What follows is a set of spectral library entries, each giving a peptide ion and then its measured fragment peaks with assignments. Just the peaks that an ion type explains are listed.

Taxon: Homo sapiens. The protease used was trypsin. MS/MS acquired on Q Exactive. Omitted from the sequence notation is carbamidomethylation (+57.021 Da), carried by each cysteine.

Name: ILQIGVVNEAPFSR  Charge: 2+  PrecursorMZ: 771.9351
mz 1075.55 abund 100 (y10) / mz 919.46 abund 56 (y8) / mz 355.23 abund 48 (b3) / mz 101.07 abund 43 (immonium Q) / mz 1188.64 abund 42 (y11) /
mz 820.39 abund 31 (y7) / mz 120.08 abund 30 (immonium F) / mz 577.31 abund 21 (y5) / mz 506.27 abund 21 (y4) / mz 1018.53 abund 18 (y9) /
mz 649.85 abund 16 (y12-H2O(2+)) / mz 175.12 abund 15 (y1) / mz 1316.69 abund 13 (y12) / mz 244.14 abund 10 (y2-H2O) / mz 706.35 abund 8 (y6) /
mz 299.17 abund 6 (QIG internal)
Conf.: high, 99%

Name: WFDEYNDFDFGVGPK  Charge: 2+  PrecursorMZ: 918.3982
mz 159.09 abund 100 (immonium W) / mz 301.19 abund 78 (y3) / mz 1502.64 abund 77 (y13) / mz 306.16 abund 72 (a2) / mz 1095.51 abund 65 (y10) /
mz 604.34 abund 56 (y6) / mz 1258.57 abund 47 (y11) / mz 120.08 abund 43 (immonium F) / mz 457.28 abund 43 (y5) / mz 866.44 abund 42 (y8) /
mz 981.47 abund 38 (y9) / mz 1387.62 abund 29 (y12) / mz 719.37 abund 28 (y7) / mz 136.08 abund 26 (immonium Y) / mz 334.16 abund 20 (b2) /
mz 1649.69 abund 20 (y14) / mz 449.18 abund 19 (b3) / mz 392.14 abund 19 (FDE internal) / mz 400.26 abund 19 (y4) / mz 263.10 abund 12 (FD internal) /
mz 129.10 abund 12 (y1-H2O) / mz 227.14 abund 10 (y2-NH3) / mz 155.08 abund 9 (GP internal) / mz 1078.49 abund 9 (y10-NH3) / mz 147.11 abund 8 (y1) /
mz 235.11 abund 8 (FD-CO internal) / mz 226.16 abund 8 (y2-H2O) / mz 408.14 abund 7 (DEY internal) / mz 578.22 abund 6 (b4) / mz 550.23 abund 6 (a4)
Conf.: high, 99%